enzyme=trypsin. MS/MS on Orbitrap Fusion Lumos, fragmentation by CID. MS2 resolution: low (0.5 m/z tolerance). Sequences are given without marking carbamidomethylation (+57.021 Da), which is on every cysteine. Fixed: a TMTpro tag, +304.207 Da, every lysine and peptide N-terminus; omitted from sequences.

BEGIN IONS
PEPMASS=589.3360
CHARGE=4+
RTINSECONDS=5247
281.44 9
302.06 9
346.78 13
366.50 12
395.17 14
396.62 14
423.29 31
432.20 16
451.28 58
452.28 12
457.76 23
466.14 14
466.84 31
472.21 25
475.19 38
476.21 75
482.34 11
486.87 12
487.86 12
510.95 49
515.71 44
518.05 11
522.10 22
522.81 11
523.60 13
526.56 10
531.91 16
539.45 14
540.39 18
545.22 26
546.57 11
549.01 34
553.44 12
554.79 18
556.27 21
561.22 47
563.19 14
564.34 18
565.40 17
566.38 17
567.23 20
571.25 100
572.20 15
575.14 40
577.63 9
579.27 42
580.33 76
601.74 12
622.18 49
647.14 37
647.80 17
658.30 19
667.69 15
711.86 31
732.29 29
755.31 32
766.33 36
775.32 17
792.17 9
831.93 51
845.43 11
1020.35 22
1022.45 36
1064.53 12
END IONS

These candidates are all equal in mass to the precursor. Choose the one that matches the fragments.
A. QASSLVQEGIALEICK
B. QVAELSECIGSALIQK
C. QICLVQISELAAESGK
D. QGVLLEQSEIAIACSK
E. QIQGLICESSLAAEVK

Option B. Count of matched b and y ions: 1 for A, 13 for B, 3 for C, 1 for D and 4 for E.

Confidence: 0.99
Labelled peaks: y3^2+ = 346.78; y1 = 451.28; y1 M+1 = 452.28; y6^2+ = 482.34; y7^2+ = 510.95; y2-H2O = 561.22; y8^2+ = 567.23; a3 = 575.14; y2 = 579.27; y9^2+ = 647.14; b9^2+ = 667.69; y10^2+ = 711.86; b4 = 732.29; y11^2+ = 755.31; b12-H2O^2+ = 766.33; b12^2+ = 775.32; b13^2+ = 831.93; b5 = 845.43; y7 = 1020.35